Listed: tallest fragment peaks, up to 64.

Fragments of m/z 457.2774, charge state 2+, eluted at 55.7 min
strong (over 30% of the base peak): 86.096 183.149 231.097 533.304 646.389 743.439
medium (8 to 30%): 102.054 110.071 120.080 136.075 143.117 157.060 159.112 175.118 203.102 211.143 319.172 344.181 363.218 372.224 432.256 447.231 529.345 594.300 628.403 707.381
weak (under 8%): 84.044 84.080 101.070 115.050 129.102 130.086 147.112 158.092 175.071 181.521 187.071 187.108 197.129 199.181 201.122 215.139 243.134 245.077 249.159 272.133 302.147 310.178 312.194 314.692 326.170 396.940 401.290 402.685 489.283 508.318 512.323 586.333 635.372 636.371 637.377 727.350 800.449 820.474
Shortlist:
* GLPLTLSGR: 99%
Bond coverage: 6 of 8; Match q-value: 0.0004; From protein: Uncharacterized protein (TGME49_284620, S8FB83); Species: Toxoplasma gondii; Neutral mass: 912.540 Da; Residues whose order the peaks leave open: G1-L2, S7-G8
Matched peaks:
  175.118 y1 +R
  319.172 y3 +SG
  432.256 y4 +L
  533.304 y5 +T
  646.389 y6 +L
  743.439 y7 +P
  372.224 y7^2
  158.092 y1-17
  302.147 y3-17
  314.692 y6-18^2
  363.218 y7-18^2
  143.117 a2
  183.149 int(LP-28)
  197.129 int(LT-18)
  201.122 int(LS)
  211.143 int(LP)
  215.139 int(LT)
  312.194 int(PLT)
  86.096 imm L/I

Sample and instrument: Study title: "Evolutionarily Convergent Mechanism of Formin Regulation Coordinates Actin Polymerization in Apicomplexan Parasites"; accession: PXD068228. The sample is from Toxoplasma gondii ME49. Conditions of this sample: strain: ME49; extract: in-gel tryptic digest. Protein cleavage by trypsin. The spectra were recorded on Orbitrap Eclipse.